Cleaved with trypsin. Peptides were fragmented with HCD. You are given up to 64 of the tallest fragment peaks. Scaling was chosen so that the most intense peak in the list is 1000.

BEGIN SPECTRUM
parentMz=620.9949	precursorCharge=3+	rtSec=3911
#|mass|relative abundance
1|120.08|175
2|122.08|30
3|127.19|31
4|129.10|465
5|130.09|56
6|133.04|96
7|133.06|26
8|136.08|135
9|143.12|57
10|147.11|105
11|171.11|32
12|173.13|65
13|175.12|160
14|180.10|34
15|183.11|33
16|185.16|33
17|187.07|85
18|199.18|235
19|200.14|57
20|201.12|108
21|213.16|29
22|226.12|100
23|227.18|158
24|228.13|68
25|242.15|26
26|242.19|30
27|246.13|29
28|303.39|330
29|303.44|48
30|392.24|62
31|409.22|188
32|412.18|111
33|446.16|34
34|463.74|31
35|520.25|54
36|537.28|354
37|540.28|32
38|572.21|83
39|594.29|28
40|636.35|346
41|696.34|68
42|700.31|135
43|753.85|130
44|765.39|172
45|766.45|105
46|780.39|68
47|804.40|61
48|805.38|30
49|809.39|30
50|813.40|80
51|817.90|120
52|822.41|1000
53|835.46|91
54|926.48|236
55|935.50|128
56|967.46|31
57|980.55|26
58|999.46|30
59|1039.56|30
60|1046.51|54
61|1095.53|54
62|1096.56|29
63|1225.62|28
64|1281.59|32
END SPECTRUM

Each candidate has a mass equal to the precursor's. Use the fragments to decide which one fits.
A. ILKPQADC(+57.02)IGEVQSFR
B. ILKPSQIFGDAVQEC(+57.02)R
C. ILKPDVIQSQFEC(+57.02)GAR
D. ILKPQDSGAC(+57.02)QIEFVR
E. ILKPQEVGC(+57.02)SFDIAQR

A
A count of matched b and y ions gives 17 for A, 4 for B, 4 for C, 5 for D and 5 for E.

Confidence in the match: near certain, 99%
Peaks accounted for: 120.08 = immonium F | 133.04 = immonium C(cam) | 143.12 = IG-CO internal | 171.11 = IG internal | 175.12 = y1+ | 187.07 = AD internal | 199.18 = a2+ | 200.14 = VQ-CO internal | 226.12 = PQ internal | 227.18 = b2+ | 228.13 = VQ internal | 242.19 = LK internal | 409.22 = y3+ | 412.18 = PQAD internal | 463.74 = b8++ | 520.25 = y4-NH3+ | 537.28 = y4+ | 540.28 = b10-NH3++ | 572.21 = PQADC(+57.02) internal | 636.35 = y5+ | 753.85 = y13++ | 765.39 = y6+ | 766.45 = b7+ | 804.40 = y7-H2O+ | 805.38 = y7-NH3+ | 809.39 = y14-NH3++ | 817.90 = y14++ | 822.41 = y7+ | 926.48 = b8+ | 935.50 = y8+ | 1039.56 = b9+ | 1095.53 = y9+ | 1225.62 = b11+ | 1281.59 = y11+